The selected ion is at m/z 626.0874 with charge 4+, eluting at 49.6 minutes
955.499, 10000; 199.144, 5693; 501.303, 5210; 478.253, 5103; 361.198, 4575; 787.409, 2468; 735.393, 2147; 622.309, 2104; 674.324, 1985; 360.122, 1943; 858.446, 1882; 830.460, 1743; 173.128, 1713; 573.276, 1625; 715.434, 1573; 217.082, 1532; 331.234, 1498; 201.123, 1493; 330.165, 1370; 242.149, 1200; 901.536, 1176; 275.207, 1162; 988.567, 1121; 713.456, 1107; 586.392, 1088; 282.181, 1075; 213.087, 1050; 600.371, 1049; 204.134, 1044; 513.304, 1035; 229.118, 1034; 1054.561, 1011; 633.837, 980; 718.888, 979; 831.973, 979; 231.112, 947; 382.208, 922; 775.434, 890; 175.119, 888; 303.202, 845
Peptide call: VAALSAVETVNPDM(+15.99)VSSVEAAILAK
Est. probability: 90%
PTMs: oxidation on M14
Chemical formula: C108H185N27O38S
Error: +4.4 ppm
Intensity explained: 13%
Backbone bonds with an ion: 7 of 24
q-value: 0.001
Protein's organism: Coprothermobacter proteolyticus
Observed mass: 2500.320 Da
Residues the ladder does not order: V1-A3, L4-A6, V7-V15, S17-V18, A20-I22, L23-K25
Peak assignments: y7 = 715.434, y3 = 331.234, y2-NH3 = 201.123, b3 = 242.149, y9 = 901.536, y10 = 988.567, y6 = 586.392, b6 = 513.304
Looks chimeric with: HAGWLGLFTAVAGGADYVLVPEKK, charge 4, m/z 625.59; its peaks: y2 = 275.207, y4 = 501.303, y5 = 600.371, b6 = 622.309, y6 = 713.456, b7 = 735.393

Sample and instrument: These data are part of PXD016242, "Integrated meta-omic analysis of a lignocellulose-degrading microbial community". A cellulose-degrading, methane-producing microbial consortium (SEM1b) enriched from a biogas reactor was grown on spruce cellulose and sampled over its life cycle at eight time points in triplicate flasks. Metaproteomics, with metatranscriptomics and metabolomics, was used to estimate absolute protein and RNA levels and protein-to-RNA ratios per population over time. Experimental condition: organism: SEM1b microbial consortium (Ruminiclostridium thermocellum, Coprothermobacter proteolyticus, Methanothermobacter thermautotrophicus and others); material: cells from culture; medium: spruce cellulose medium; time: 13 h. Digestion enzyme: trypsin. The instrument was Q Exactive, and the fragmentation method was HCD.